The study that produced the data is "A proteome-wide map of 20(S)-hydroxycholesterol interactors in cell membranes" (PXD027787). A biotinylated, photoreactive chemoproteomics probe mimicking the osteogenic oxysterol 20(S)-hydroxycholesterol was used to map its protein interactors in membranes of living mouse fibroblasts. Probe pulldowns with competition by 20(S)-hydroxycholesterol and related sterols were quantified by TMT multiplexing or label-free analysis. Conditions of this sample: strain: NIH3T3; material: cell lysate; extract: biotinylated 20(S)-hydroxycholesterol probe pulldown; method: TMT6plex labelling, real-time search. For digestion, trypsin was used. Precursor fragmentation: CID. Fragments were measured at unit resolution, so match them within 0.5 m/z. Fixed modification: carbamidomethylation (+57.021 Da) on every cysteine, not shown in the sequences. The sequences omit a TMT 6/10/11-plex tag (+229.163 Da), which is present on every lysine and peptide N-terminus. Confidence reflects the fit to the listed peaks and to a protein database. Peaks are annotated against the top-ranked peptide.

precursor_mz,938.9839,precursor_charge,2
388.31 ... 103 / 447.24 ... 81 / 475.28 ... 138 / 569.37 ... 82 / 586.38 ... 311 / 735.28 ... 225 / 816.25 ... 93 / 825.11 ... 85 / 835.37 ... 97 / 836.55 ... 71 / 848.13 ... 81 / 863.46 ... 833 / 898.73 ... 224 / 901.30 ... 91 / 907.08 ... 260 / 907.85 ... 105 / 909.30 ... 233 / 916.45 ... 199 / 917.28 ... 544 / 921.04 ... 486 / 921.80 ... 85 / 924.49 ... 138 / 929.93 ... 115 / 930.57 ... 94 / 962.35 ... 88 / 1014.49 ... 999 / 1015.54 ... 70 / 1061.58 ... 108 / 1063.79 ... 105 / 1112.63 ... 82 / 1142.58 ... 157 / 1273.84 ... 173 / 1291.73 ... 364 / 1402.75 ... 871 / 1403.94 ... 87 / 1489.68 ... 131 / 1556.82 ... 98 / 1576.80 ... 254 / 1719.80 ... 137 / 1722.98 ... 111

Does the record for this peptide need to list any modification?
None.

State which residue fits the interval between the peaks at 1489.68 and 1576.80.
The observed gap, 87.12, agrees with the residue mass of serine (S), 87.03.

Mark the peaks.
586.38 (y5); 917.28 (y8 +TTE); 1014.49 (y9 +P); 1142.58 (y10 +Q); 1402.75 (y12 +PY); 1489.68 (y13 +S); 1576.80 (y14 +S); 388.31 (b2 +AS); 475.28 (b3 +S); 735.28 (b5 +PY); 863.46 (b6 +Q); 1061.58 (b8 +PT); 1291.73 (b10 +TE); 569.37 (y5-17); 1556.82 (b13-18); 447.24 (a3); 835.37 (a6); 929.93 (precursor-18(2+)); 1015.54 (y9+i); 1403.94 (y12+i)

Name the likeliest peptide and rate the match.
ASSPYQPTTEPVSQR
How sure: confident

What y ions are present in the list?
y5, y8, y9, y10, y12, y13 and y14.

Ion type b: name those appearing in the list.
b2, b3, b5, b6, b8 and b10.